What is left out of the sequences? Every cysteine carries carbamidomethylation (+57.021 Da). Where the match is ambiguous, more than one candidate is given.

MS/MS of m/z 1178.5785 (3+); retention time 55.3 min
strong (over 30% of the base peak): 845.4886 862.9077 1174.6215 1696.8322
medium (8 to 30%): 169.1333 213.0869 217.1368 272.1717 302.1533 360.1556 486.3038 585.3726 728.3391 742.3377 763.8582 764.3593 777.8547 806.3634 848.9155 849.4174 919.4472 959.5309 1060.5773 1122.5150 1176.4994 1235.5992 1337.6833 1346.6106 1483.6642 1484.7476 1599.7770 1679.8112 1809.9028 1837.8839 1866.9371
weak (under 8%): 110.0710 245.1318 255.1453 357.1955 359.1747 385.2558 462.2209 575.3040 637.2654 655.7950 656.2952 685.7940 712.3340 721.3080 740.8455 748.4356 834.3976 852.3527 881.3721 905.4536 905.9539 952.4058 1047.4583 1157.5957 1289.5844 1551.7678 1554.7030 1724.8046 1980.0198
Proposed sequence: LMGMGIFCHELGHALGLPDFYNTNPYVTLPR (0.99)
Formula: C161H241N41O43S3; Monoisotopic mass: 3532.7094 Da; Matched intensity: 81%; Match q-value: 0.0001; Observed mass: 3532.714 Da; Order taken from the database: L1-M2, M4-H9, P30-R31
Peak identities: 110.0710 = immonium H; 213.0869 = int PD; 217.1368 = a2; 245.1318 = b2; 255.1453 = y2-NH3; 272.1717 = y2; 302.1533 = b3; 359.1747 = int GMGI; 360.1556 = int PDF; 385.2558 = y3; 486.3038 = y4; 585.3726 = y5; 637.2654 = int PDFYN; 742.3377 = b13++; 748.4356 = y6; 777.8547 = b14++; 834.3976 = b15++; 845.4886 = y7; 848.9155 = y14++; 849.4174 = y14++ isotope; 862.9077 = b16++; 905.4536 = y15++; 905.9539 = y15++ isotope; 919.4472 = b17++; 959.5309 = y8; 1047.4583 = b9; 1060.5773 = y9; 1157.5957 = y10-NH3; 1174.6215 = y10; 1176.4994 = b10; 1289.5844 = b11; 1337.6833 = y11; 1346.6106 = b12; 1483.6642 = b13; 1484.7476 = y12; 1554.7030 = b14; 1599.7770 = y13; 1679.8112 = y14-NH3; 1696.8322 = y14; 1724.8046 = b16; 1809.9028 = y15; 1837.8839 = b17; 1866.9371 = y16; 1980.0198 = y17

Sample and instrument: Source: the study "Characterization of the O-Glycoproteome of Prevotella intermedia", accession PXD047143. Material from Prevotella intermedia ATCC 25611 = DSM 20706 was analysed. Sample conditions: strain: ATCC 25611. Proteins were digested with trypsin. Spectrometer: Orbitrap Fusion Lumos.